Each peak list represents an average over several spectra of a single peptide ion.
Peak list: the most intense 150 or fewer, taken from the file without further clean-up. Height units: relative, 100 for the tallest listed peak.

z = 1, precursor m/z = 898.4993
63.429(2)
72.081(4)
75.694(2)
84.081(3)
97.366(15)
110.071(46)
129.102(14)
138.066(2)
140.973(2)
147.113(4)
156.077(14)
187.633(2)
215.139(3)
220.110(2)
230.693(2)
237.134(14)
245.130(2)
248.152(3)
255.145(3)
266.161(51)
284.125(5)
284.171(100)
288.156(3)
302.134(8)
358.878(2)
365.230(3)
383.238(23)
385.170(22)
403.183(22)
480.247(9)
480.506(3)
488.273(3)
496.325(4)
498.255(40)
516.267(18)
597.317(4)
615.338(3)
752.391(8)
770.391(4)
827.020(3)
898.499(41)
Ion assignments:
147.11 → y1
284.17 → y2
383.24 → y3
496.33 → y4
302.13 → b3
403.18 → b4
516.27 → b5
615.34 → b6
752.39 → b7
129.10 → y1-H2O
266.16 → y2-H2O
365.23 → y3-H2O
385.17 → b4-H2O
498.26 → b5-H2O
597.32 → b6-H2O
488.27 → a5
898.50 → precursor
215.14 → internal TL
237.13 → internal VH
288.16 → internal SVT
72.08 → imm V
84.08 → imm K-NH3
110.07 → imm H
Peptide: DSVTLVHK
Reliability: 0.99
PTMs: none; Elemental formula: C39H67N11O13; Calculated monoisotopic mass: 897.4920 Da; Intensity explained: 85%; Bonds covered: 5 of 7; Protein: Isocitrate dehydrogenase [NADP] (icd, P08200); Location: 223-230; Protein's organism: Escherichia coli; Residues whose order the peaks leave open: D1-V3

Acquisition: The sample was prepared from Escherichia coli. For these spectra the fragmentation method was HCD.